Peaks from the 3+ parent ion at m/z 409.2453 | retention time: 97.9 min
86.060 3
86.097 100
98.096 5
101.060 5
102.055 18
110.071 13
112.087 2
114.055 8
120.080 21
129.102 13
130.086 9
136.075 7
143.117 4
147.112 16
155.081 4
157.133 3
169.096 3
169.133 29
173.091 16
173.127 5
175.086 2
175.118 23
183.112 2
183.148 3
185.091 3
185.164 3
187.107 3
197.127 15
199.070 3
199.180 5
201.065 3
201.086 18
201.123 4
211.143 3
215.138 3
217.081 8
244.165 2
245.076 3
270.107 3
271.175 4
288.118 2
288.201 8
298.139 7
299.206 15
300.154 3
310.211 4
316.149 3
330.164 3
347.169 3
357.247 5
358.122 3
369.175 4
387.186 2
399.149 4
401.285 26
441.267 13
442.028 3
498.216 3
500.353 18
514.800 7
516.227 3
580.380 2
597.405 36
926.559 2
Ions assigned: 86.097 immonium L/I, 102.055 immonium E, 112.087 immonium R-NH3, 169.096 VS-H2O internal, 169.133 PV-CO internal, 173.091 a2, 175.118 y1, 183.148 LP-CO internal, 187.107 VS internal, 197.127 PV internal, 199.070 SE-H2O internal, 201.086 b2, 211.143 LP internal, 217.081 SE internal, 271.175 y2-NH3, 288.201 y2, 298.139 EVS-H2O internal, 299.206 y5++, 300.154 b3, 310.211 LPV internal, 316.149 EVS internal, 330.164 SEL internal, 369.175 b4-H2O, 387.186 b4, 401.285 y3, 498.216 b5-H2O, 500.353 y4, 516.227 b5, 580.380 y5-NH3, 597.405 y5, 926.559 y8
Match: AEVSELPVIIR
Confidence: 0.90
Molecular formula: C55H96N14O17; Calculated mass: 1224.7078 Da; Explained intensity: 67%; Cleavages seen: 9 of 10; From protein: Glycine--tRNA ligase (GARS1, A0A671WEN4); Location: 706-716

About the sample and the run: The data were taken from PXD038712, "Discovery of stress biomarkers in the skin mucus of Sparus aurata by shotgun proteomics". Material from Sparus aurata was analysed. Experimental condition: material: skin mucus; treatment: hypoxia. Enzyme: trypsin. Data acquired on Q Exactive.